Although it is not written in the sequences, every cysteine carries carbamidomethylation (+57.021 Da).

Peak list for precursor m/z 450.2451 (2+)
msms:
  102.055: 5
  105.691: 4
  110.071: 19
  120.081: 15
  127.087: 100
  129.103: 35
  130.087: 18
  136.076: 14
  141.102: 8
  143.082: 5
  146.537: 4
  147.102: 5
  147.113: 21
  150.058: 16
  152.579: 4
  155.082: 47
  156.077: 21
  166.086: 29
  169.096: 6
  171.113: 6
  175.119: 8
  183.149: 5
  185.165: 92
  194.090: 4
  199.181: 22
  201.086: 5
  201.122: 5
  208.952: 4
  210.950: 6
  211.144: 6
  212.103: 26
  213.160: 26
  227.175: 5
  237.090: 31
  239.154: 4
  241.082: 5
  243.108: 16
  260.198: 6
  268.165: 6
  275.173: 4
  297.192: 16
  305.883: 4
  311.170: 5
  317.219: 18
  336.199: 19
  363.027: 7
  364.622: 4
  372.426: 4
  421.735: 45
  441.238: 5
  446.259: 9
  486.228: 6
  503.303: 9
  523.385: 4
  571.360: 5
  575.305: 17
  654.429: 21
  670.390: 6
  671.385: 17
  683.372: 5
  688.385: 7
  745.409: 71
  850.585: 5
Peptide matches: {"GPGLEEGLK": "99%"}
Modified residues: none; Chemical formula: C39H66N10O14; Calculated mass: 898.4760 Da; Cleavages seen: 8 of 8; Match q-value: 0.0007; Observed mass: 898.476 Da; Residues whose order the peaks leave open: none
Marked peaks: y1 at 147.113 | y2 at 260.198 | y3 at 317.219 | y4 at 446.259 | y5 at 575.305 | y6 at 688.385 | y7 at 745.409 | y8²⁺ at 421.735 | b2 at 155.082 | b3 at 212.103 | y1-H2O at 129.103 | y1-NH3 at 130.087 | b3-H2O at 194.090 | a2 at 127.087 | precursor-H2O²⁺ at 441.238 | internal GL at 171.113 | internal PGL at 268.165 | imm(E) at 102.055

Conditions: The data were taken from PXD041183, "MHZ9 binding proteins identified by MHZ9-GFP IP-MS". Species of origin: Oryza sativa. Experimental condition: material: etiolated seedlings; treatment: ethylene; dose: 10 μL/L; time: 8 h ethylene, 2-day-old seedlings; extract: GFP-Trap immunoprecipitation. The proteins were cleaved with trypsin. Instrument = Q Exactive.